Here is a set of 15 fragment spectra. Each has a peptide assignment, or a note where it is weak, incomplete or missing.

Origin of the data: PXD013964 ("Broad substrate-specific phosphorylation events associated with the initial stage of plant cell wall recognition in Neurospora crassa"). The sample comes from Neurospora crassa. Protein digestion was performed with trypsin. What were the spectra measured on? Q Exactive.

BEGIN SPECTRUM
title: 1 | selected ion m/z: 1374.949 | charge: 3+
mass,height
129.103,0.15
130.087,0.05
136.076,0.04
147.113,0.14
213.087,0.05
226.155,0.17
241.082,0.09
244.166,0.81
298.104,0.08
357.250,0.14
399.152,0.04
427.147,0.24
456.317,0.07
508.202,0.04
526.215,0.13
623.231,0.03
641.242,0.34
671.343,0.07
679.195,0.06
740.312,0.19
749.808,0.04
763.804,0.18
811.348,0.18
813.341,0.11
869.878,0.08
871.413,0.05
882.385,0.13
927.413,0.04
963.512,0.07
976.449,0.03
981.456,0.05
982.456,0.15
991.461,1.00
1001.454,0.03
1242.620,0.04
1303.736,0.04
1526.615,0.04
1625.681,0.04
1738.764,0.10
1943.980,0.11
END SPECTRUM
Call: unidentified

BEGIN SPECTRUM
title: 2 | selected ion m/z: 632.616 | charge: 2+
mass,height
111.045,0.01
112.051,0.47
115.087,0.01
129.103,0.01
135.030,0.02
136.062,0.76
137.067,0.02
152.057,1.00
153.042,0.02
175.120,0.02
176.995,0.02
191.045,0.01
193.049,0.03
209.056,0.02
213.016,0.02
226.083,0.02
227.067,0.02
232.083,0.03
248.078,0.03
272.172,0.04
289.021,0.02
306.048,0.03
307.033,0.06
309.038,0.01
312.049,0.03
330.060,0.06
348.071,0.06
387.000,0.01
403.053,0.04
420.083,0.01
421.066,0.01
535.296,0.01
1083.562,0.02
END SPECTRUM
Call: unknown

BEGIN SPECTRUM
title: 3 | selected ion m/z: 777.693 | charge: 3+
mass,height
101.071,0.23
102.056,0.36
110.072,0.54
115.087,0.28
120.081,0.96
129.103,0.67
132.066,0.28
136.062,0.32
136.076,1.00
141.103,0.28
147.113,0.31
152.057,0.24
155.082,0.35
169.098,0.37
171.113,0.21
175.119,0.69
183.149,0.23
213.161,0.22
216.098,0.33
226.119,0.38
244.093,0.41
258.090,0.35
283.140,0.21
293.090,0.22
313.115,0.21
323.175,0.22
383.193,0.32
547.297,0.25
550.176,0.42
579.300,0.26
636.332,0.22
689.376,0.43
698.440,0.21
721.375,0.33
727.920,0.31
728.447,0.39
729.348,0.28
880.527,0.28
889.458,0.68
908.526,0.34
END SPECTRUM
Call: no reliable match

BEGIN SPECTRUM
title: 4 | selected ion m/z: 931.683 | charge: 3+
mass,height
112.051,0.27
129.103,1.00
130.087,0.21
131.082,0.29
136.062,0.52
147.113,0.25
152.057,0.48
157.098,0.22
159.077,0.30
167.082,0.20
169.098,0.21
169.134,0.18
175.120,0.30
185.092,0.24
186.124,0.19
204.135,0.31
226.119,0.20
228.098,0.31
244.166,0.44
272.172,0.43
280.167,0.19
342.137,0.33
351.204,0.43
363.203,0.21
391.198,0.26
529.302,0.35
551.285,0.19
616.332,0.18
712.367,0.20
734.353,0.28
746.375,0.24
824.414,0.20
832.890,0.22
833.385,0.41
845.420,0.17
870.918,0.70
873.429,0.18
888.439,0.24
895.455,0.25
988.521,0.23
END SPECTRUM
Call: no reliable match

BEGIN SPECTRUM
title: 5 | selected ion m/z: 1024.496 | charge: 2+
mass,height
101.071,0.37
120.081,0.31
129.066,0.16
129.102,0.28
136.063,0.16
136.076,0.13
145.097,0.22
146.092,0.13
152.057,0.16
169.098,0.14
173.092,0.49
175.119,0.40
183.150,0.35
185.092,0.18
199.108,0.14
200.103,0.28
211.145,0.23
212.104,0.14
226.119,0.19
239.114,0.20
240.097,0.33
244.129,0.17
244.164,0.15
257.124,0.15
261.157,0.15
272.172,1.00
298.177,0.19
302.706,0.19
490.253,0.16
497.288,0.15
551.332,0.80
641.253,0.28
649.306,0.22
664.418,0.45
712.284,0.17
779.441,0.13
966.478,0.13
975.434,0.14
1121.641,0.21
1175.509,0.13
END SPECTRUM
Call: unidentified

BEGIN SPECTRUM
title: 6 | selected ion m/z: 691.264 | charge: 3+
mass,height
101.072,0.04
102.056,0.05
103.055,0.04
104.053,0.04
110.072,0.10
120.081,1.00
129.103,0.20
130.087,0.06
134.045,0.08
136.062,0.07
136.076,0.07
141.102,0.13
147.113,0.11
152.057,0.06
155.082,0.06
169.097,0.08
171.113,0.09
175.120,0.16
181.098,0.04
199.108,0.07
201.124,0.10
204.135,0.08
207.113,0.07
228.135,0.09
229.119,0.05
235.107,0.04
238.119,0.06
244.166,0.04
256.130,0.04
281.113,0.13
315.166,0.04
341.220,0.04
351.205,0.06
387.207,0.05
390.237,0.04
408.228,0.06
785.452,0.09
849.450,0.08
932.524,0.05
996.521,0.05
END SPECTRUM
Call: no peptide assigned

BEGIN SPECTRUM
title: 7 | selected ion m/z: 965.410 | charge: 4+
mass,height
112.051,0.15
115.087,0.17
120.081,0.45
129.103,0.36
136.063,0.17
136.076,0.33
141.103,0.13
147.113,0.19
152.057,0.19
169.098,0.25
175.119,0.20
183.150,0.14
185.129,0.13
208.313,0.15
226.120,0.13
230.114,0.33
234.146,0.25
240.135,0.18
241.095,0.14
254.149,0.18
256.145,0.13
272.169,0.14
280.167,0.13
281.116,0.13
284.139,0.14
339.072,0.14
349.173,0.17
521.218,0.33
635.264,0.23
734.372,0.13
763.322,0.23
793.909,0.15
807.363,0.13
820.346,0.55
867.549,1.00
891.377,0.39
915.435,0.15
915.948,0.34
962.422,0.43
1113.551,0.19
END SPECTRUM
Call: none found

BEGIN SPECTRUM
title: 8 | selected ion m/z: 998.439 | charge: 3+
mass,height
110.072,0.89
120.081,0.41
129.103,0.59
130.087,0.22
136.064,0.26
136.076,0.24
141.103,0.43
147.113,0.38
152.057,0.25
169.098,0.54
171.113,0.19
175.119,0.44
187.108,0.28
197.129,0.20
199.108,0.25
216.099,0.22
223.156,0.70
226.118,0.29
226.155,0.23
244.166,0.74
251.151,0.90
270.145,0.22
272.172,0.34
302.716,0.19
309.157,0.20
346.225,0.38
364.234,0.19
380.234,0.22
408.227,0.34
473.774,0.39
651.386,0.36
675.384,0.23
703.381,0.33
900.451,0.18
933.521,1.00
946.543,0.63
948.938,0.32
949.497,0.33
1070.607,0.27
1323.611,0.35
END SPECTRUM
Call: none found

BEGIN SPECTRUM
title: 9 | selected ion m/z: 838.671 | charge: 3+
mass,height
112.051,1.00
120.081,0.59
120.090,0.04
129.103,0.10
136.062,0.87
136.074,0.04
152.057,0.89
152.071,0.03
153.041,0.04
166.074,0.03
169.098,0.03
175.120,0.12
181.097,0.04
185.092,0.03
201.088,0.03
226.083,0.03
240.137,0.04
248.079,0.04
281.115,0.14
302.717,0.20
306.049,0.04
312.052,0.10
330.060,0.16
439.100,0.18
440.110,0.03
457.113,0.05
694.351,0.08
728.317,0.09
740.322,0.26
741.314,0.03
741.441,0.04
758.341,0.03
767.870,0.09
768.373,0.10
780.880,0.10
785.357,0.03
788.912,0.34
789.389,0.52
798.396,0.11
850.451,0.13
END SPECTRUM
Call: none found

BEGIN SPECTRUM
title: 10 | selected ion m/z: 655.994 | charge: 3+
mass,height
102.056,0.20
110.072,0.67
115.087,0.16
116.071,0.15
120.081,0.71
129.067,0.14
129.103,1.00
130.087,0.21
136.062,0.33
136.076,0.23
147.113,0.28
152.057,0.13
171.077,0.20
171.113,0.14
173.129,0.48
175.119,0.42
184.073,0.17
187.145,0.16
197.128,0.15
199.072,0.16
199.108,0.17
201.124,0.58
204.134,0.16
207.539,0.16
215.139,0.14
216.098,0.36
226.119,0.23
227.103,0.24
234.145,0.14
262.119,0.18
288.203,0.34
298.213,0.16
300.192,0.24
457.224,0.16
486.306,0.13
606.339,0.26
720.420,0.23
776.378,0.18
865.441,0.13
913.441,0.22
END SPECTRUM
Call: not identified

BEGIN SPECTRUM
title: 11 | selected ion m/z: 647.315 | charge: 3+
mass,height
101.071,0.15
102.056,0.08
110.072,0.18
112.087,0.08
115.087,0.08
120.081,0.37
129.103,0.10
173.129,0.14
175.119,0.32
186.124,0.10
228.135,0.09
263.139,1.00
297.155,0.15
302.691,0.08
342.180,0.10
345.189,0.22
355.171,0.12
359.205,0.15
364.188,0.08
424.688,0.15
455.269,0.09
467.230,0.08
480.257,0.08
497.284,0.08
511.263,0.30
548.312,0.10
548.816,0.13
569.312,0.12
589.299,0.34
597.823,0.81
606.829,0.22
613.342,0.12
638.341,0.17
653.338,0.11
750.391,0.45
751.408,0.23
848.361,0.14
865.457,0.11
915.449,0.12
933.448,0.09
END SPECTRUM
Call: unidentified

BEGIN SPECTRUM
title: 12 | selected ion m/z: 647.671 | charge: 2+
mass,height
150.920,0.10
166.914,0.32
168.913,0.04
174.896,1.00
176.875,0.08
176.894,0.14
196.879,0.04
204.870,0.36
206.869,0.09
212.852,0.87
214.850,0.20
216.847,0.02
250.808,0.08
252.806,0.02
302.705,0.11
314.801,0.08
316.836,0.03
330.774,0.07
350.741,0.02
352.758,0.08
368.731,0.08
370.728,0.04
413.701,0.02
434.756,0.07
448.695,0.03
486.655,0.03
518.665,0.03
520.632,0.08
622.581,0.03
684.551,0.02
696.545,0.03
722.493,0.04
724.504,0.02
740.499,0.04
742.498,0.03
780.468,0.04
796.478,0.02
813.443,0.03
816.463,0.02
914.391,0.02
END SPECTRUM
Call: no reliable match

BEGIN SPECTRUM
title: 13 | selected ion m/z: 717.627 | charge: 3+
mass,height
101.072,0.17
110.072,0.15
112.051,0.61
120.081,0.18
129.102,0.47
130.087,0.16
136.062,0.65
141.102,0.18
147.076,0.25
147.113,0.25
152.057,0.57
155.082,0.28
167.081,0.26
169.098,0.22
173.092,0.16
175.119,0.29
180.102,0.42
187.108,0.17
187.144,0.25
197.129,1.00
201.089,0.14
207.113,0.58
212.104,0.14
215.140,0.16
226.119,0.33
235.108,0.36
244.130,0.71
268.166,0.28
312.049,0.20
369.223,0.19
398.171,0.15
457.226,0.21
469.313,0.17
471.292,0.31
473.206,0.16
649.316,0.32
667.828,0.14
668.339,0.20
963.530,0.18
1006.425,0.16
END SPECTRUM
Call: not identified

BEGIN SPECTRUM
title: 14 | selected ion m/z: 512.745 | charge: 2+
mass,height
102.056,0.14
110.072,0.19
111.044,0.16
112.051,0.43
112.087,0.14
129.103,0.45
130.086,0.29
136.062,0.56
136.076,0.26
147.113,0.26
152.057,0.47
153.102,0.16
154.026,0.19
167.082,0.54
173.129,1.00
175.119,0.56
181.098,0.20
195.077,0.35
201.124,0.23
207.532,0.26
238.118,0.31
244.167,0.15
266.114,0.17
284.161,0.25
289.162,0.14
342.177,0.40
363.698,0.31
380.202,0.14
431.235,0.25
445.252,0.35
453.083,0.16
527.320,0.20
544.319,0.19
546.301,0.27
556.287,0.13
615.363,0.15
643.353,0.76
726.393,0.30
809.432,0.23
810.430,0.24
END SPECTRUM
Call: SLT[Phospho]PQDRK
Est. probability: 0.80
Marked peaks: 147.113 y1, 546.301 y4, 643.353 y5, 201.124 b2, 129.103 y1-H2O, 130.086 y1-NH3, 726.393 y6-H3PO4, 363.698 y6-H3PO4++, 284.161 b3-H3PO4, 173.129 a2, 112.087 imm. R-NH3

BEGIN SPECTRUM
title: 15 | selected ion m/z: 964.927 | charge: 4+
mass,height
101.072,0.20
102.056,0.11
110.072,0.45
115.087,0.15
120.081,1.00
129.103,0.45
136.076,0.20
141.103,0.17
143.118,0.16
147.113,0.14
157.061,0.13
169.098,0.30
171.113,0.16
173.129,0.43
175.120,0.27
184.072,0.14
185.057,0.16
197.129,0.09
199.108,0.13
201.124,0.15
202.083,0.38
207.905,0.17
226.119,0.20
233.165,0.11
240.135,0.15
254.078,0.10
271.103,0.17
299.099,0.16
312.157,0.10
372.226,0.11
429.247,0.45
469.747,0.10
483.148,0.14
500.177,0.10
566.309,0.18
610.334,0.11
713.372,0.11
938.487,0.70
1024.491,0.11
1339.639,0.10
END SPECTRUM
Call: no confident match